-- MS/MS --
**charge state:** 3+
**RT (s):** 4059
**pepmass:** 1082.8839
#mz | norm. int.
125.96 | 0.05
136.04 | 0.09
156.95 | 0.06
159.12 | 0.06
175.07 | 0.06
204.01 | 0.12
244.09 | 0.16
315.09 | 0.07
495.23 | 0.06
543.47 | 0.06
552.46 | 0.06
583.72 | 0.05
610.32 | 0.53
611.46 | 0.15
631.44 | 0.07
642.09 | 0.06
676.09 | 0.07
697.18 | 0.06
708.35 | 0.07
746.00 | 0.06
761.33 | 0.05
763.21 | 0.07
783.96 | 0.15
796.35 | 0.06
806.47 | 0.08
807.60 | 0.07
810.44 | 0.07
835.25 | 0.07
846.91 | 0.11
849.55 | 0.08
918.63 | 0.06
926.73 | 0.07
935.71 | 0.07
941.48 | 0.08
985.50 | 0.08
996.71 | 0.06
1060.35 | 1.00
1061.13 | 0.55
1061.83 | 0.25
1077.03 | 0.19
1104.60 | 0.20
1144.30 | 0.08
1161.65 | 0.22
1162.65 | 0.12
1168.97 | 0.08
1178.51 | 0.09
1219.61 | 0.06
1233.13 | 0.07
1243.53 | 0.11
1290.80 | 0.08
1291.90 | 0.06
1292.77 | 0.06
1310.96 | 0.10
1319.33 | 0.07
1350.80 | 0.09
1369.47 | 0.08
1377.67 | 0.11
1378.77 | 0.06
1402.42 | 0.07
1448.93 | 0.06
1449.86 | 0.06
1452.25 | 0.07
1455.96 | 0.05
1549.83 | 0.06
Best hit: GASRPPAVSAGLNTAM[Oxidation]SITASEGPNSPVPPTAPK (prob. 0.90)
PTMs: oxidation on M16 | Monoisotopic mass: 3245.6350 Da | Precursor error: -1.6 ppm | Bond coverage: 11 of 33 | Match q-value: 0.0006 | From protein: Melanoma-associated antigen E1 (Magee1, Q6PCZ4) | Residues: 103-136 | Taxon: Mus musculus | Stretches of unproven order: G1-N13, T14-A15, M16-I18, T19-A20, P24-S26, P27-V28, P29-T31, P33-K34
Ion assignments: 244.09: y2 | 315.09: y3 | 610.32: y6 | 611.46: y6 isotope | 676.09: b15++ | 783.96: b17-H2O++ | 806.47: y8 | 849.55: b18++ | 935.71: b20++ | 1077.03: parent-H2O+++ | 1104.60: y11 | 1161.65: y12 | 1162.65: y12 isotope | 1178.51: b13 | 1290.80: y13 | 1291.90: y13 isotope | 1319.33: b28++ | 1350.80: b15 | 1377.67: y14 | 1378.77: y14 isotope | 1549.83: y16

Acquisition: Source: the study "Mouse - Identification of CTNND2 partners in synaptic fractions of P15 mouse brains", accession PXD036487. The sample was obtained from Mus musculus. Sample conditions: strain: Swiss; material: brain synaptic membrane fraction; time: postnatal day 15. Digestion was done with trypsin. Spectra were acquired by HCD fragmentation; the instrument was Orbitrap Fusion. Fragment tolerance: 0.5 m/z.